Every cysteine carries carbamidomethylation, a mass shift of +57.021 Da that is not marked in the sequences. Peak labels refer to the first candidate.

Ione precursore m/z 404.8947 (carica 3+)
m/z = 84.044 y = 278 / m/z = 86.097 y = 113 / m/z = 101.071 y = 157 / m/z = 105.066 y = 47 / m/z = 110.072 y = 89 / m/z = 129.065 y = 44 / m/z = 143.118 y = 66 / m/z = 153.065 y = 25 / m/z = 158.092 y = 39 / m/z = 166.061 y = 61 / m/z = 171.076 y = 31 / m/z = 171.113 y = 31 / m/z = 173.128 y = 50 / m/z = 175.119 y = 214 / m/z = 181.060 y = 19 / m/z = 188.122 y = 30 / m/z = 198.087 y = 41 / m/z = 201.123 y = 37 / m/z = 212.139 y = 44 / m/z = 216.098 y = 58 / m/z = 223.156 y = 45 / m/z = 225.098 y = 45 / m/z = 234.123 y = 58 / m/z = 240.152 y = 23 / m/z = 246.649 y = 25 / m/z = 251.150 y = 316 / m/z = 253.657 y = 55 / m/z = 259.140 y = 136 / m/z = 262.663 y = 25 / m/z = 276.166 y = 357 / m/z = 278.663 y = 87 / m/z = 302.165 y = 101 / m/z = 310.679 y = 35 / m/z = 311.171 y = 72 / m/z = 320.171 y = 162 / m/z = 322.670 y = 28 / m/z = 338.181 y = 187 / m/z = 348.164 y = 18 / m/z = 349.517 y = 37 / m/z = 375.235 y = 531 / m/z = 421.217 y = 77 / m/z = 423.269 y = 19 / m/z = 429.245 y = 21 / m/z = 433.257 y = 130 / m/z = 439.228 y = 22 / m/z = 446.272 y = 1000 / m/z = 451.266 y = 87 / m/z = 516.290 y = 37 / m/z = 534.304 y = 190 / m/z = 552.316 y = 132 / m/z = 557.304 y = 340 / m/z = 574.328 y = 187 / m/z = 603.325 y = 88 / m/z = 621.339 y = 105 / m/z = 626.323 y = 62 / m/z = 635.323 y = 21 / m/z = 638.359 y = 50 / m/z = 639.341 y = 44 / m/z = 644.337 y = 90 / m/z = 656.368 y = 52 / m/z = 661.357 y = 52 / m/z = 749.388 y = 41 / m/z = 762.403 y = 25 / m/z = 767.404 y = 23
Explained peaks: 175.12 [y1 +R] | 276.17 [y2 +T] | 375.24 [y3 +V] | 188.12 [y3^2] | 446.27 [y4 +A] | 574.33 [y5 +Q] | 661.36 [y6 +S] | 762.40 [y7 +T] | 251.15 [b2 +LH] | 338.18 [b3 +S] | 451.27 [b4 +I] | 552.32 [b5 +T] | 639.34 [b6 +S] | 320.17 [b6^2] | 767.40 [b7 +Q] | 158.09 [y1-NH3] | 259.14 [y2-NH3] | 429.25 [y4-NH3] | 557.30 [y5-NH3] | 278.66 [y5-H2O^2] | 644.34 [y6-NH3] | 322.67 [y6-NH3^2] | 433.26 [b4-H2O] | 534.30 [b5-H2O] | 621.34 [b6-H2O] | 311.17 [b6-H2O^2] | 749.39 [b7-H2O] | 223.16 [a2] | 423.27 [a4] | 143.12 [AV-CO internal] | 171.11 [AV internal] | 173.13 [SI-CO internal] | 198.09 [SQ-H2O internal] | 201.12 [SI internal] | 216.10 [SQ internal] | 225.10 [HS internal] | 439.23 [HSIT internal] | 84.04 [imm Q-NH3] | 86.10 [imm L/I] | 101.07 [imm Q] | 110.07 [imm H]
Call: LHSITSQAVTR (99%)
Chemical formula: C51H89N17O17
Calculated monoisotopic mass: 1211.6622 Da
Mass error: +0.0 ppm
Species: Sordaria macrospora

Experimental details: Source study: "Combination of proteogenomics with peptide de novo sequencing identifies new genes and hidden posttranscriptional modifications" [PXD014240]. Sample species: Sordaria macrospora. The sample: strain: R19027 (wild type); genotype: wild type; genome: PRJNA391581; material: mycelium; time: 7 days; medium: BMM liquid medium; method: trypsin digestion, pH 8. Proteins were subjected to digestion with trypsin.